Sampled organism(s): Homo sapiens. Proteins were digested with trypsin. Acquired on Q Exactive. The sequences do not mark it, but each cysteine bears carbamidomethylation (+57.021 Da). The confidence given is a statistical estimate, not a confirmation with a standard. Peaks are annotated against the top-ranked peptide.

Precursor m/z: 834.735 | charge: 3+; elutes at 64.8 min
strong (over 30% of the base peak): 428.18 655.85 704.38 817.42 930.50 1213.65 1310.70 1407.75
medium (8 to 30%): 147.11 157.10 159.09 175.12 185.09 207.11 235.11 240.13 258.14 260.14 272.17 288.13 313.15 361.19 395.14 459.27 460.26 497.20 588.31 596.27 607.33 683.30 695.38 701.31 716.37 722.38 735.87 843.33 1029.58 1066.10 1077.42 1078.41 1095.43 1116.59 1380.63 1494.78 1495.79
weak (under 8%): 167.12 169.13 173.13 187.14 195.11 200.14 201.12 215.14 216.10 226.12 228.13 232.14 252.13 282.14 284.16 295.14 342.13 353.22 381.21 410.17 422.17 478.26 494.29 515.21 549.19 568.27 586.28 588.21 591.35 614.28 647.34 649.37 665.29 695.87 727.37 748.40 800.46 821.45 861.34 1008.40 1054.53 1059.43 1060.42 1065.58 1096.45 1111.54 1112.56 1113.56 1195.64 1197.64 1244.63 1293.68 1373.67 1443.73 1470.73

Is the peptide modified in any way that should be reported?
No modifications to list.

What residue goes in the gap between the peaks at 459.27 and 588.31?
Here the gap is 129.04, a match for glutamate (E) with its residue mass of 129.04.

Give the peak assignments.
175.12 = y1, 232.14 = y2, 459.27 = y4, 588.31 = y5, 716.37 = y6, 817.42 = y7, 930.50 = y8, 1116.59 = y10, 1213.65 = y11, 607.33 = y11²⁺, 1310.70 = y12, 655.85 = y12²⁺, 1407.75 = y13, 704.38 = y13²⁺, 1494.78 = y14, 1054.53 = y21²⁺, 235.11 = b2, 395.14 = b3, 1008.40 = b10, 1195.64 = y11-H2O, 1293.68 = y12-NH3, 647.34 = y12-NH3²⁺, 695.38 = y13-H2O²⁺, 695.87 = y13-NH3²⁺, 1077.42 = b11-H2O, 207.11 = a2, 157.10 = int(SP-CO), 167.12 = int(PP-CO), 185.09 = int(SP), 187.14 = int(IT-CO), 195.11 = int(PP), 200.14 = int(NL-CO), 215.14 = int(IT), 216.10 = int(GGT), 228.13 = int(NL), 282.14 = int(SPP), 284.16 = int(VSP), 313.15 = int(PGGT), 381.21 = int(VSPP), 428.18 = int(PGGTD), 478.26 = int(PPPSV), 494.29 = int(PPSVI), 515.21 = int(PGGTDS), 591.35 = int(PPPSVI), 1495.79 = y14 13C

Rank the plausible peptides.
SFCPGGTDSVSPPPSVITQENLGR
ID confidence: high, 99%

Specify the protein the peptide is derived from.
(E3-independent) E2 ubiquitin-conjugating enzyme (UBE2O, Q9C0C9), residues 312 to 335.

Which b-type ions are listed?
b2, b3 and b10.

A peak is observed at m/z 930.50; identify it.
What appears at m/z 930.50 is y8, namely the last 8 residues (ITQENLGR), charge 1+.